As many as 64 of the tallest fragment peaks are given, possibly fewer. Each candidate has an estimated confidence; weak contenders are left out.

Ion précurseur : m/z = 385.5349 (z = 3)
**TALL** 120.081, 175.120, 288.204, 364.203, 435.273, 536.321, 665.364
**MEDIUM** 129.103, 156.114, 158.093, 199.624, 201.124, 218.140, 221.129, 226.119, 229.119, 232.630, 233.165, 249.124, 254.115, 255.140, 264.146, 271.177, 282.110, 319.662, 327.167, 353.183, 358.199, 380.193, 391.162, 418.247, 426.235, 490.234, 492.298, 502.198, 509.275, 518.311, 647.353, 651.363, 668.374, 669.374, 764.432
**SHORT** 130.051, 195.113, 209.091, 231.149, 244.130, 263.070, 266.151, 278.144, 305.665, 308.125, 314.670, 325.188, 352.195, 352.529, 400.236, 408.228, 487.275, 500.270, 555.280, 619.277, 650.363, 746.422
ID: M[Oxidation]DKVETFLR
Chance of being right: 99%
Competing matches: none found
Modifications: oxidation on M1; Formula: C50H83N13O16S; Theoretical neutral mass: 1153.5801 Da; Precursor error: +2.4 ppm
Annotated peaks:
mz,ion
120.081,imm F
158.093,y(1)-NH3
175.120,y(1)
201.124,int VE-CO
218.140,y(3)²⁺
221.129,int TF-CO
229.119,int VE
244.130,int DK
249.124,int TF
263.070,b(2)
271.177,y(2)-NH3
288.204,y(2)
327.167,b(3)-CH4SO
364.203,prec-CH4SO³⁺
391.162,b(3)
418.247,y(3)-NH3
426.235,b(4)-CH4SO
435.273,y(3)
490.234,b(4)
518.311,y(4)-H2O
536.321,y(4)
555.280,b(5)-CH4SO
619.277,b(5)
647.353,y(5)-H2O
665.364,y(5)
746.422,y(6)-H2O
764.432,y(6)

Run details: Material from Homo sapiens was analysed. Fragmentation was carried out by HCD.